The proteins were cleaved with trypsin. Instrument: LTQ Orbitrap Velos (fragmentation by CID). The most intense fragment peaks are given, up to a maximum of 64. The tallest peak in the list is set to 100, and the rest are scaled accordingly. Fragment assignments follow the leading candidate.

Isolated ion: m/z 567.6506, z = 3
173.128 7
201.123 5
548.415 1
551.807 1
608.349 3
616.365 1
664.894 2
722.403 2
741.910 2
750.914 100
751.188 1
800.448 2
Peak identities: y5 = 616.37, y9²⁺ = 551.81, y10²⁺ +I = 608.35, y11²⁺ +L = 664.89, y12²⁺ +D = 722.40, y13²⁺ +G = 750.91, y14²⁺ +V = 800.45, b2 +TV = 201.12, y13-H2O²⁺ = 741.91, a2 = 173.13
Matches: {"TVGDLIQKTENELLK": "99%"}
Elemental formula: C74H129N19O26
Mass error: -3.3 ppm
Cleavages seen: 7 of 14
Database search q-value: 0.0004
Observed mass: 1699.930 Da